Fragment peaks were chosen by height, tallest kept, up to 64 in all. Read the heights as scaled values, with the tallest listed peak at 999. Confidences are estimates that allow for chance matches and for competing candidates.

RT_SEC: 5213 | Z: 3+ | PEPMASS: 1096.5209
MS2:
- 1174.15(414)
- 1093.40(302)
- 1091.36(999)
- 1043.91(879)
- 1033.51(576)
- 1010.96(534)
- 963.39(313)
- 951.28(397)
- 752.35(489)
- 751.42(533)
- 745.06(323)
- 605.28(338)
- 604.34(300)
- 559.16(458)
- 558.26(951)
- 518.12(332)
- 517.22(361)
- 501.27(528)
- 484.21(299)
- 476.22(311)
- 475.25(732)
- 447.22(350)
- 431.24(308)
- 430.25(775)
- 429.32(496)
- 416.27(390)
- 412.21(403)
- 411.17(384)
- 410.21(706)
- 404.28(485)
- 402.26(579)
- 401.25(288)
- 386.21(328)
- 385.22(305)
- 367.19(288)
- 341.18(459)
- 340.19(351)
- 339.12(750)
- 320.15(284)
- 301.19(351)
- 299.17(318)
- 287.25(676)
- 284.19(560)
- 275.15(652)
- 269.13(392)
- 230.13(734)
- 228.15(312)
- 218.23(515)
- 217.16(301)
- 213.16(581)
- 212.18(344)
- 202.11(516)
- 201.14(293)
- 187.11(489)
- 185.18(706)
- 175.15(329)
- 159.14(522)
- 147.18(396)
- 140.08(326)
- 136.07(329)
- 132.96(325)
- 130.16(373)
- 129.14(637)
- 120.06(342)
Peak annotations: 230.13 -> b(2), 475.25 -> y(5), 287.25 -> b(3), 275.15 -> y(3), 129.14 -> y(1)-H2O, 751.42 -> y(7), 202.11 -> a(2), 218.23 -> y(2), 404.28 -> y(4), 147.18 -> y(1), 447.22 -> b(4), 212.18 -> b(2)-H2O, 120.06 -> imm(F), 136.07 -> imm(Y), 476.22 -> y(5) 13C, 604.34 -> y(6), 201.14 -> y(2)-NH3, 367.19 -> y(7)-H2O^2
Peptide: QTGC[Carbamidomethyl]AGFGYVLDTVREPDKDDLVFEAEGAK
How sure: probable
Molecular formula: C143H219N37O50S
Calculated mass: 3286.5452 Da
Bond coverage: 10 of 29
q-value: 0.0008
Neutral mass: 3286.541 Da
Stretches of unproven order: Q1-T2, A5-V23

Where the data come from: Sample conditions: organism: Salmonella enterica serovar Typhimurium; material: cells; medium: M9CA medium with glucose. Proteins were digested with trypsin. Measurements were performed with Orbitrap Fusion Lumos as the instrument. Fragment masses are of low resolution, good to about 0.5 m/z.